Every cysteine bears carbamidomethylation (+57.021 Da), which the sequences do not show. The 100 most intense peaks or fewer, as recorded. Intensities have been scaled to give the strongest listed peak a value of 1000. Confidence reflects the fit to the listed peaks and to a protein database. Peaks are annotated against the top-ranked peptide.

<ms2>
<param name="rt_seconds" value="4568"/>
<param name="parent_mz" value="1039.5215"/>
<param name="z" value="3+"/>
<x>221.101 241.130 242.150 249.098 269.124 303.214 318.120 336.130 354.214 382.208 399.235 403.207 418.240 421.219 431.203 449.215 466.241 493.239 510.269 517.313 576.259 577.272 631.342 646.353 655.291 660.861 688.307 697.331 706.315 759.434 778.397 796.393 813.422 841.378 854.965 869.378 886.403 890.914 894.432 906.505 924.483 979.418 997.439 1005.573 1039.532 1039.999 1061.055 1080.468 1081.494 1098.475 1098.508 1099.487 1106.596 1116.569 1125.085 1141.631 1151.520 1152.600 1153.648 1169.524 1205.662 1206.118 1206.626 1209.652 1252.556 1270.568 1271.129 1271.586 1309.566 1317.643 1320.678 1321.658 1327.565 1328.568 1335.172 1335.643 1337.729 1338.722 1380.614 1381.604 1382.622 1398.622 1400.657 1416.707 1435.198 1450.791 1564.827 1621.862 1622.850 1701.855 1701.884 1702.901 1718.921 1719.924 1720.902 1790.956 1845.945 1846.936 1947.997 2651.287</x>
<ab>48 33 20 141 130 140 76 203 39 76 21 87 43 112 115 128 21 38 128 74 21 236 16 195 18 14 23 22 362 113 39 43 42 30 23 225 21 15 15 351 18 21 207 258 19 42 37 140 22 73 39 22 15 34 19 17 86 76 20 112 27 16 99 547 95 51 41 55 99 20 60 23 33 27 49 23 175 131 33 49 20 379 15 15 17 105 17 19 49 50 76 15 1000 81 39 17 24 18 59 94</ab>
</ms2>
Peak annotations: a2 221.10, IQ internal 242.15, b2 249.10, PGN internal 269.12, y2 303.21, b3-H2O 318.12, b3 336.13, PGNL internal 382.21, y3 418.24, a4 421.22, b4-H2O 431.20, b4 449.22, HSIQ internal 466.24, PGNLQ internal 510.27, y4 517.31, b10-H2O^2 576.26, b5 577.27, y5 646.35, b12-H2O^2 655.29, y11-NH3^2 660.86, b6-H2O 688.31, b6 706.32, y6 759.43, a7 841.38, b7 869.38, y7 906.51, b8-H2O 979.42, b8 997.44, y8 1005.57, b9-H2O 1080.47, b9 1098.48, b9 13C 1099.49, b10-H2O 1151.52, b10 1169.52, y22^2 1206.12, y10 1209.65, b11-H2O 1252.56, b11 1270.57, b12-H2O 1309.57, y11-NH3 1320.68, b12 1327.57, b12 13C 1328.57, y11 1337.73, y11 13C 1338.72, b13-H2O 1380.61, b13-NH3 1381.60, b13 1398.62, y12 1450.79, y13 1564.83, y14 1621.86, y15-NH3 1701.88, y15-NH3 13C 1702.90, y15 1718.92, y15 13C 1719.92, y18 1948.00, y24-NH3 2651.29
Candidates, best first:
- (pyro)-QHSIQEYQTATGAPGNLQGFVFIEVDRK	99%
PTMs: cyclisation to pyroglutamate on the N-terminus
Calculated mass: 3115.5363 Da
Precursor error: +2.0 ppm
Intensity explained: 83%
Bond coverage: 24 of 27
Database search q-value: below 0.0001
Taxon: Sordaria macrospora
Neutral mass: 3115.543 Da
Order not shown by the fragments: Q1-H2, G19-F20, R27-K28

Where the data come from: Source species: Sordaria macrospora. Conditions of this sample: strain: R19027 (wild type); genotype: wild type; genome: PRJNA391581; material: mycelium; time: 7 days; medium: BMM liquid medium; method: trypsin digestion, pH 8. Protease: trypsin.